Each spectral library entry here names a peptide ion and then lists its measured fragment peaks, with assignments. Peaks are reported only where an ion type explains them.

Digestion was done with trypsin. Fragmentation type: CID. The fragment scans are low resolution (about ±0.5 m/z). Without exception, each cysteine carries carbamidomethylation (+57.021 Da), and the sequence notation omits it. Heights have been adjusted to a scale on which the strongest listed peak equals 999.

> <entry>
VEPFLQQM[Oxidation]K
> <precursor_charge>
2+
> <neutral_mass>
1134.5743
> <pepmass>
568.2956
 Peak m/z       int Annotation
=============================
   201.11        53        a2
   229.13       121        b2
   404.23        48    y3-H2O
   422.42       999        y3
   550.26       111        y4
   663.35       577        y5
   664.39       125    y5 13C
   714.43        77        b6
   810.40       185        y6
   811.39        52    y6 13C
   907.46       642        y7
   908.47       215    y7 13C
//
Probability correct: 99%

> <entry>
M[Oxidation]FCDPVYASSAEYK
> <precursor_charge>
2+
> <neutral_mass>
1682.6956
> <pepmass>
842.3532
 Peak m/z       int Annotation
=============================
   267.18        69        a2
   295.19        77        b2
   310.37        59        y2
   439.26        46        y3
   455.18       167        b3
   510.31        52        y4
   557.98        74   y10(2+)
   570.15       315        b4
   597.31       162        y5
   684.37       381        y6
   685.45        71    y6 13C
   695.42        68   y12(2+)
   755.40       510        y7
   756.40       112    y7 13C
   766.35       200        b6
   918.50       578        y8
   919.46       146    y8 13C
   929.45       262        b7
   930.41        67    b7 13C
  1000.45       235        b8
  1001.42       104    b8 13C
  1017.56        66        y9
  1087.51        75        b9
  1114.58       999       y10
  1115.57       412   y10 13C
  1229.63       503       y11
  1230.67       170   y11 13C
  1374.75        69       b12
  1389.62       361       y12
  1390.66       161   y12 13C
  1537.65        51       b13
//
Probability correct: 99%

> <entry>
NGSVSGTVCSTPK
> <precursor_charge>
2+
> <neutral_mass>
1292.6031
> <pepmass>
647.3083
 Peak m/z       int Annotation
=============================
   241.07       218    b3-H2O
   244.19        95        y2
   259.19        82        b3
   340.24       195    b4-H2O
   345.29        64        y3
   358.26        64        b4
   427.31        39    b5-H2O
   428.24        48    b5-NH3
   432.32        55        y4
   445.28        50        b5
   518.37        34   y10(2+)
   561.89        53   y11(2+)
   684.32        62    b8-H2O
   691.39       153        y6
   692.39        44    y6 13C
   792.41       125        y7
   793.40        36    y7 13C
   831.54        49    y8-H2O
   849.44       485        y8
   850.53       196    y8 13C
   918.48       169    y9-H2O
   936.49       999        y9
   937.48       351    y9 13C
  1017.61        44   y10-H2O
  1032.45        52   b11-H2O
  1035.50       349       y10
  1036.55       103   y10 13C
  1122.69        36       y11
//
Probability correct: 99%

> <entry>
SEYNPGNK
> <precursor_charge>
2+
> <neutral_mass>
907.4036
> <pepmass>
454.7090
 Peak m/z       int Annotation
=============================
   129.13        33    y1-H2O
   136.04        30    imm(Y)
   147.10        45        y1
   189.09       102        a2
   217.10       192        b2
   301.22        35    y3-NH3
   476.20        29    b4-H2O
   494.16       100        b4
   529.25       241        y5
   530.21        27    y5 13C
   692.33       999        y6
   693.33       153    y6 13C
//
Probability correct: 98%